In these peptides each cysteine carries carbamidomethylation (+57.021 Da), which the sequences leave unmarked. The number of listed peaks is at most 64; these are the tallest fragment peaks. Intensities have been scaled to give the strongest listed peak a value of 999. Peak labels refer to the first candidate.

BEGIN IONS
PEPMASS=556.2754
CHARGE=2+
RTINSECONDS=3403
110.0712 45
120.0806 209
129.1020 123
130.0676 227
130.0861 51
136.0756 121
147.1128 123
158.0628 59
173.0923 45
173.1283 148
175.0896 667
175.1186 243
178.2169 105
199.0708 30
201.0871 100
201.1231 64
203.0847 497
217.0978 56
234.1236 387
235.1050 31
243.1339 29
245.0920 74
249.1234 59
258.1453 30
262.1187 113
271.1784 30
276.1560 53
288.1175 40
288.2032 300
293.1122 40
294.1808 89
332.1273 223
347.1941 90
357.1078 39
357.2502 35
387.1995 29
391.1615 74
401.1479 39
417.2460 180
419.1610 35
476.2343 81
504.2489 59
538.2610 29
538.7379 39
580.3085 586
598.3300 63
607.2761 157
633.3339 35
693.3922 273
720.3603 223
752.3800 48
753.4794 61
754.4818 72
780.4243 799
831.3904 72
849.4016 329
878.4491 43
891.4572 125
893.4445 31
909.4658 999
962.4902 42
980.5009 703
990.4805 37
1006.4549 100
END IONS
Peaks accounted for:
| m/z | ion |
|---|---|
| 175.12 | y1 |
| 288.20 | y2 |
| 417.25 | y3 |
| 580.31 | y4 |
| 693.39 | y5 |
| 780.42 | y6 |
| 909.47 | y7 |
| 980.50 | y8 |
| 203.08 | b2 |
| 332.13 | b3 |
| 419.16 | b4 |
| 271.18 | y2-NH3 |
| 891.46 | y7-H2O |
| 962.49 | y8-H2O |
| 401.15 | b4-H2O |
| 175.09 | a2 |
| 173.09 | int(AE-CO) |
| 173.13 | int(SL-CO) |
| 201.09 | int(AE) |
| 201.12 | int(SL) |
| 243.13 | int(EI) |
| 288.12 | int(AES) |
| 293.11 | int(YE) |
| 136.08 | Imm-Y |
Top candidate: MAESLYEIR
Match confidence: 0.99
Modifications: none | Monoisotopic mass: 1110.5379 Da | Precursor error: -1.5 ppm | Share of listed intensity explained: 64% | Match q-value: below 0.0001 | Protein's organism: Homo sapiens | Neutral mass: 1110.536 Da | Order not fixed by the main ion series: none
Probably co-isolated: NFELMEAEK (2+, m/z 555.76): y1 147.11, b2 262.12, y2 276.16, y3 347.19, b3 391.16, y4 476.23, y5 607.28, y6 720.36, y7 849.40

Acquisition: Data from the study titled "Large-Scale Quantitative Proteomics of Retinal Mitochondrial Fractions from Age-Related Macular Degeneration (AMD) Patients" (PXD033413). Species of origin: Homo sapiens. Experimental condition: material: retinal pigment epithelium, organelle-enriched fraction; clinical group: no AMD (Minnesota Grading System stage 1). Peptides were generated by digestion with trypsin. For these measurements the instrument was Orbitrap Fusion Lumos.